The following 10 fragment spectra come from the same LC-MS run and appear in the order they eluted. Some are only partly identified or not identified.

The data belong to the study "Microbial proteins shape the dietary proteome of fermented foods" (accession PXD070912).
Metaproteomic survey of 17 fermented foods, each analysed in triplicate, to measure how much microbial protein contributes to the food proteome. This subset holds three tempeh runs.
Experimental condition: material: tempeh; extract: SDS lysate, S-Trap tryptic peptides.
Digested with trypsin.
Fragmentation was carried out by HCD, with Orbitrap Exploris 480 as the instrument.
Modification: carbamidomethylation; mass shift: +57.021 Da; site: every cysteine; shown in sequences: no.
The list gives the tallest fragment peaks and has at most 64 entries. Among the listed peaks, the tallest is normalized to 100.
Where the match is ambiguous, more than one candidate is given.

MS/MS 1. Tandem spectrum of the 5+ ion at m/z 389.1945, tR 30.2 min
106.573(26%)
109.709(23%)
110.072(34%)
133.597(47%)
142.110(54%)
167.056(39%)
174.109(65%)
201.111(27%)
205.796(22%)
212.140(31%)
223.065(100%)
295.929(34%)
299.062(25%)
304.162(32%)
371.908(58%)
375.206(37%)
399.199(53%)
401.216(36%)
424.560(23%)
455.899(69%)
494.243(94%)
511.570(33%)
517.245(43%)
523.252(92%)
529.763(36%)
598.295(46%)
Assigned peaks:
mz,ion
110.07,immonium H
201.11,y3++
212.14,b2-CH4SO
304.16,y2
375.21,b3
399.20,y9+++
401.22,y3
455.90,y11+++
494.24,y12+++
523.25,y13+++
529.76,y8++
598.30,y9++
Sequences that fit:
- KM(+15.99)VSDAVHKREDEPER (prob. 90%)
Calculated monoisotopic mass: 1940.9374 Da | Stretches of unproven order: K1-V3, A6-V7, K9-E13, E15-R16

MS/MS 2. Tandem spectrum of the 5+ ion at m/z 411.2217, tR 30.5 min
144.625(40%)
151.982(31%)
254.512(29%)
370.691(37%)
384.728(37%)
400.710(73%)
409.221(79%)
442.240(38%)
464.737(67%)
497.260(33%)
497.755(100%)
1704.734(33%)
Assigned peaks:
mz,ion
384.73,y6++
400.71,b7++
442.24,y7++
464.74,b8++
497.26,y8-H2O++
497.76,y8-NH3++
Sequences that fit:
- RGSRSQQQLQDSHQKIR (prob. 90%)
Calculated monoisotopic mass: 2051.0733 Da | Stretches of unproven order: R1-Q7, L9-Q10, S12-R17

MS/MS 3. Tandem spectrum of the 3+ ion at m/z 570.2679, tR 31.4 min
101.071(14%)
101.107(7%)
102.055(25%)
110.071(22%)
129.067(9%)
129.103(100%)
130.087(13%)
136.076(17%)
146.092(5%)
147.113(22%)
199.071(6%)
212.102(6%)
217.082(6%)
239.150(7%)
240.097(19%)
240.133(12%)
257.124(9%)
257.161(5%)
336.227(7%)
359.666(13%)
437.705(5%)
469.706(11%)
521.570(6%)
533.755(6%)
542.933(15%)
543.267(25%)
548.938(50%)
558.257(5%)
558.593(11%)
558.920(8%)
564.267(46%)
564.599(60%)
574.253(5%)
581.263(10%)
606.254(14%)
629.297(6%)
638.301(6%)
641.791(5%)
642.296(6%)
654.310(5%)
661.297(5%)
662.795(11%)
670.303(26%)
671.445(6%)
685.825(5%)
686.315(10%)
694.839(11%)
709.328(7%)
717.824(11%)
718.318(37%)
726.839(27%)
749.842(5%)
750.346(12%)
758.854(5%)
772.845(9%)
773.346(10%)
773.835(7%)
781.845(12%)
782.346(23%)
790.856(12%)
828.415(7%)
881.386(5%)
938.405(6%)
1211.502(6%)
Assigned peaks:
mz,ion
101.07,immonium Q
101.11,a1
102.06,immonium E
110.07,immonium H
129.10,y1-H2O
130.09,y1-NH3
136.08,immonium Y
147.11,y1
199.07,internal-SE-H2O
217.08,internal-SE
239.15,b2-H2O
240.13,b2-NH3
257.12,internal-QQ
257.16,b2
359.67,y6++
437.71,y8-CH4SO++
469.71,y8++
548.94,precursor-CH4SO+++
564.27,precursor-H2O+++
564.60,precursor-NH3+++
574.25,y11-CH4SO++
581.26,y5
606.25,y11++
629.30,b11++
662.80,y12++
717.82,y13-H2O++
718.32,y6
758.85,y14-CH4SO++
772.85,b14-H2O++
773.35,b14-NH3++
781.85,b14++
782.35,y14-NH3++
790.86,y14++
828.42,b8
881.39,y7
938.41,y8
1211.50,y11
Sequences that fit:
- KQQLGSEGYHEM(+15.99)GTK (prob. 90%)
Calculated monoisotopic mass: 1707.7886 Da | Stretches of unproven order: G5-E7, M12-T14

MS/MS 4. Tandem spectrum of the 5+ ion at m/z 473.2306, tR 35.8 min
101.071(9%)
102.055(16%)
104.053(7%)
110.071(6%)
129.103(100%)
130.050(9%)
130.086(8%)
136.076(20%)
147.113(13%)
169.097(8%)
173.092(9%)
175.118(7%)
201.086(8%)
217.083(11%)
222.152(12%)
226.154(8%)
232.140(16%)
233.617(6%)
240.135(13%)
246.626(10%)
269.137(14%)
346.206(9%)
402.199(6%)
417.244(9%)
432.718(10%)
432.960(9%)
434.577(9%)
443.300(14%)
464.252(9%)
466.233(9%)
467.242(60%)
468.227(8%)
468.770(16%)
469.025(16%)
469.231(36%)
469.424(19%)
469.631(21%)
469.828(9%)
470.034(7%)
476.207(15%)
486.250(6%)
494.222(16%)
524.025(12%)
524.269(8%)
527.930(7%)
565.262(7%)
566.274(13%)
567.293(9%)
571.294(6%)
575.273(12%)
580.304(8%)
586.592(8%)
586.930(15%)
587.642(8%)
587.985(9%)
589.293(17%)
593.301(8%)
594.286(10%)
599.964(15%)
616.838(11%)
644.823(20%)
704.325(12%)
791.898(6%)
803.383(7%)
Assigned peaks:
mz,ion
101.07,immonium Q
129.10,y1-H2O
130.09,y1-NH3
136.08,immonium Y
147.11,y1
346.21,y3
417.24,y4
469.63,precursor-H2O^5
469.83,precursor-NH3^5
476.21,b4-H2O
494.22,b4
527.93,y15+++
565.26,b5
566.27,y16+++
589.29,y6
599.96,y17+++
Sequences that fit:
- SKDYATDTAQKSKDYAGDAAQK (prob. 90%)
Calculated monoisotopic mass: 2361.1084 Da | Stretches of unproven order: S1-Y4, T8-A16, G17-D18, A20-Q21

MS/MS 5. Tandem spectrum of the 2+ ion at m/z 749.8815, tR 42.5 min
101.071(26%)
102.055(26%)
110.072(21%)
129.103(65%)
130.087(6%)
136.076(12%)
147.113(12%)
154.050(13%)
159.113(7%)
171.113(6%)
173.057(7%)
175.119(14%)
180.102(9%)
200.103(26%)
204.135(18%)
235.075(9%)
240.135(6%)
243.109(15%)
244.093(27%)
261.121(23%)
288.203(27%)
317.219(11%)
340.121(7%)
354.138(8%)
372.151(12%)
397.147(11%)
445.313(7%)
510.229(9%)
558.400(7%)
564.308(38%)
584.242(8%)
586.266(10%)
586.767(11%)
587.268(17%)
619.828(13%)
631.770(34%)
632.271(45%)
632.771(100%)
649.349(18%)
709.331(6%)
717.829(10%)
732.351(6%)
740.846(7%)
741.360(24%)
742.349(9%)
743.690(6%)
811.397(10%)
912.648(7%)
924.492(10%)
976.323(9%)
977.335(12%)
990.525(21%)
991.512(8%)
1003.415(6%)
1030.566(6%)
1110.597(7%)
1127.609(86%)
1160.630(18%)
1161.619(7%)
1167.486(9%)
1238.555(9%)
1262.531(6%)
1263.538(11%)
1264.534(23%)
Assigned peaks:
mz,ion
101.07,immonium Q
129.10,y1-H2O
130.09,y1-NH3
147.11,y1
173.06,b2
204.14,y2
244.09,b3
317.22,y3
354.14,b4-H2O
372.15,b4
445.31,y4
558.40,y5
564.31,y10++
619.83,y11-NH3++
741.36,precursor-NH3++
1030.57,y9
1127.61,y10
Sequences that fit:
- GDAQPNQDDLKIGK (prob. 99%)
Calculated monoisotopic mass: 1497.7423 Da | Stretches of unproven order: G1-D2, N6-D9

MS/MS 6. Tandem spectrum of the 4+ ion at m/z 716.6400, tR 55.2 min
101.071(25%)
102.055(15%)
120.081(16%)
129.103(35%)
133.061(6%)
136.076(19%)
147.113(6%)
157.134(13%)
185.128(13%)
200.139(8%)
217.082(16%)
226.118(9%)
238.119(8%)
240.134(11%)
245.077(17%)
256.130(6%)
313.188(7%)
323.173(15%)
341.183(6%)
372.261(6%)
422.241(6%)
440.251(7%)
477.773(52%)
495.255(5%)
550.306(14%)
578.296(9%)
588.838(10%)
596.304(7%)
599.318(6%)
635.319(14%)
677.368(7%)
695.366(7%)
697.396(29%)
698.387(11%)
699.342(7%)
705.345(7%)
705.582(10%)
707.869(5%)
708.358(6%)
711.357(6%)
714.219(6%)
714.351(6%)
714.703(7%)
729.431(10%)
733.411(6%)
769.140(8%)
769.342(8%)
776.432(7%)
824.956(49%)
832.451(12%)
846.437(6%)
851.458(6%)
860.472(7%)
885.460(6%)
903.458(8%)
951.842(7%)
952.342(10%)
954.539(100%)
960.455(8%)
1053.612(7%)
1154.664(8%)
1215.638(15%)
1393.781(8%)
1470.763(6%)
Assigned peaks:
mz,ion
101.07,immonium Q
120.08,immonium F
129.10,y1-H2O
147.11,y1
157.13,a2
185.13,b2
226.12,internal-PQ
238.12,internal-APS-H2O
240.13,internal-APA
256.13,internal-APS
313.19,b3
341.18,internal-PAAT
372.26,y3
440.25,internal-PVDK
477.77,y9++
495.26,internal-PSAPAA
550.31,y17+++
599.32,b12-H2O++
697.40,y14++
729.43,y7
776.43,y16++
824.96,y17++
846.44,b18-H2O++
860.47,y18++
954.54,y9
1053.61,y10
1154.66,y11
1215.64,b12
1393.78,y14
1470.76,b15
Sequences that fit:
- LAQGPVDKSFTAPSAPAATVPQSAQAPKK (prob. 90%)
Calculated monoisotopic mass: 2862.5240 Da | Stretches of unproven order: L1-A2, G4-T11, S14-A15, P16-A18, P21-Q22, S23-A26, P27-K28

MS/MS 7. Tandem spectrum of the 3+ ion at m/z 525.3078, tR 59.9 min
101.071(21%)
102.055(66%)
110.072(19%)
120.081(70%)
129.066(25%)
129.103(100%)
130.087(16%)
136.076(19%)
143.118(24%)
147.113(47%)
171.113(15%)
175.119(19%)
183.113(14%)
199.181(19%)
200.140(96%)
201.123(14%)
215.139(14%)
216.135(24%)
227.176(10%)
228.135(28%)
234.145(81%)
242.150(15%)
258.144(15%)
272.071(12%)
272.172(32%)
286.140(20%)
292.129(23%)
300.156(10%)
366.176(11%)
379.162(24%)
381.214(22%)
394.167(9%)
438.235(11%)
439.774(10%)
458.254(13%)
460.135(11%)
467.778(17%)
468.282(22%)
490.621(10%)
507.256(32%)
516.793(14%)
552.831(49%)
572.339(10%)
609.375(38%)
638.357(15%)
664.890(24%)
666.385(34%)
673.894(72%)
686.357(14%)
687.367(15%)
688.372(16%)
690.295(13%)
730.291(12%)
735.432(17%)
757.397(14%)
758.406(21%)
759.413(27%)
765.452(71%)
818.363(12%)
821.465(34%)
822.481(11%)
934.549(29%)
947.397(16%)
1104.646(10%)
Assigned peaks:
mz,ion
102.06,immonium E
120.08,immonium F
175.12,y1
200.14,a2
228.14,b2
242.15,internal-IGA
300.16,internal-EIG
467.78,y8++
552.83,y10++
609.38,y11++
664.89,y12-H2O++
673.89,y12++
821.47,y7
934.55,y8
1104.65,y10
Sequences that fit:
- NIEIGIIGADKKFR (prob. 90%)
Calculated monoisotopic mass: 1572.8988 Da | Stretches of unproven order: N1-I2, G5-I6, G8-F13

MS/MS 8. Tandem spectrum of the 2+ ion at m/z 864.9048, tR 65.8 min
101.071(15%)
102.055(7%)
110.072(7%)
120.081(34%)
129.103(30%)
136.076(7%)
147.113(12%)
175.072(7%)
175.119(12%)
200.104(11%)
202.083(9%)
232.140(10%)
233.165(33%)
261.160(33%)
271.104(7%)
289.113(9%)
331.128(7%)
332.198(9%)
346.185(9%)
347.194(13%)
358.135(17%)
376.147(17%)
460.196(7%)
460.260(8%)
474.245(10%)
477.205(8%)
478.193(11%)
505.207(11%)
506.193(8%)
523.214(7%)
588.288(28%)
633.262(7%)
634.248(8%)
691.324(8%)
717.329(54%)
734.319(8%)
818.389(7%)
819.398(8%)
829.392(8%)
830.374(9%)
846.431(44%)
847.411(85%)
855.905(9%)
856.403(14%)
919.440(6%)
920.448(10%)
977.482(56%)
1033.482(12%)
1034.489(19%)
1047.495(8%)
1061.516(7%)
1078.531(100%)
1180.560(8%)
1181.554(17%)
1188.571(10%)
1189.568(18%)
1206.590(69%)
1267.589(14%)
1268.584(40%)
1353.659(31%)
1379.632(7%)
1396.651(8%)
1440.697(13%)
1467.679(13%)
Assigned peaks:
mz,ion
101.07,immonium Q
102.06,immonium E
120.08,immonium F
175.07,b2
175.12,y1
202.08,internal-SN
232.14,y2
233.17,internal-LF-CO
261.16,internal-LF
271.10,b3-H2O
289.11,b3
346.19,y3
358.14,b4-H2O
376.15,b4
474.25,y4
505.21,b5-H2O
506.19,b5-NH3
523.21,b5
588.29,y5
633.26,b6-H2O
634.25,b6-NH3
717.33,y6
734.32,b7-H2O
855.91,precursor-H2O++
856.40,precursor-H2O++ isotope
977.48,y8
1078.53,y9
1188.57,y10-H2O
1189.57,y10-NH3
1206.59,y10
1353.66,y11
1440.70,y12
Sequences that fit:
- SSNSFQTLFENQNGR (prob. 99%)
Calculated monoisotopic mass: 1727.7863 Da | Stretches of unproven order: L8-F9

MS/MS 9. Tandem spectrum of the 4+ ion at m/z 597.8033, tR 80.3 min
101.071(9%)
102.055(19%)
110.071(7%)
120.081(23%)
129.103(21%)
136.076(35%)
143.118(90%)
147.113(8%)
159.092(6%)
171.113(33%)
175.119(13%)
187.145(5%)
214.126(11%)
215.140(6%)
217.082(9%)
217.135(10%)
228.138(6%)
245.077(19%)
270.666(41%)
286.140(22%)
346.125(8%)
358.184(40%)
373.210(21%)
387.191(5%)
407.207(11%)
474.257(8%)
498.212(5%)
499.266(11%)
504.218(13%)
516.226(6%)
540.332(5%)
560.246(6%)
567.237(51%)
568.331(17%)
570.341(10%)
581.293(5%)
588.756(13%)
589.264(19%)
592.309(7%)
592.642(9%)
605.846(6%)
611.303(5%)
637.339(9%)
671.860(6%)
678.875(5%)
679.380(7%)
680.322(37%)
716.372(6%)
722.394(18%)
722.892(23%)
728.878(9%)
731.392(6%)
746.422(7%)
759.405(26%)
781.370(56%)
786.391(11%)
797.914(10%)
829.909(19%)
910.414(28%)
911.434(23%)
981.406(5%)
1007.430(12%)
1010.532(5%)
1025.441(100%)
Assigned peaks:
mz,ion
102.06,immonium E
120.08,immonium F
129.10,y1-H2O
136.08,immonium Y
147.11,y1
358.18,b3
373.21,y3
474.26,y4
568.33,b5
671.86,y11++
716.37,y6
728.88,y12++
731.39,b6
1010.53,y8
Sequences that fit:
- SRNPIYSNNFGKFFEITPEK (prob. 99%)
Calculated monoisotopic mass: 2387.1910 Da | Stretches of unproven order: S1-N3, P4-I5, S7-N8, F10-K12, E15-I16, P18-E19

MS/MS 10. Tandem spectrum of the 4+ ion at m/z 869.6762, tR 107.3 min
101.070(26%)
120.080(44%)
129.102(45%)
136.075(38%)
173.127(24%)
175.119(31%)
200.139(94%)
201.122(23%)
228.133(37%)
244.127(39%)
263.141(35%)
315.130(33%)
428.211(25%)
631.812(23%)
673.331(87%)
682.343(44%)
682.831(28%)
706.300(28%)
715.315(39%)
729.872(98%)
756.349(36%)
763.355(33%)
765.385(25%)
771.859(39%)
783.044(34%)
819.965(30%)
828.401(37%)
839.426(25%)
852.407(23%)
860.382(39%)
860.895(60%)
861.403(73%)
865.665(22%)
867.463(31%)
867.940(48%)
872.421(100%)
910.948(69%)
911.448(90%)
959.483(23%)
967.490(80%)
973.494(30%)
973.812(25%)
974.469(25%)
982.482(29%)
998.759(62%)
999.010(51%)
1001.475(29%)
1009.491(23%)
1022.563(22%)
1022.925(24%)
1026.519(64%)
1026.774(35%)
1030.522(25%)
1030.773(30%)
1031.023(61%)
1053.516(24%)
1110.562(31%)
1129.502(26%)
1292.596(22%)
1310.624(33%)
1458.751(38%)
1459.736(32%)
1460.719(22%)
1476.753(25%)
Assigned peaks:
mz,ion
101.07,immonium Q
120.08,immonium F
175.12,y1
673.33,b19+++
715.32,b13++
729.87,y12++
763.36,b14-NH3++
765.39,y13++
771.86,b14++
828.40,b15++
910.95,y16++
911.45,y16++ isotope
967.49,y17++
1009.49,b19++
1310.62,y24++
1458.75,y12
Sequences that fit:
- GKRQQEEENEGGSILSGFAPEFLEHAFVVDR (prob. 60%)
- another sequence or form (prob. 40%)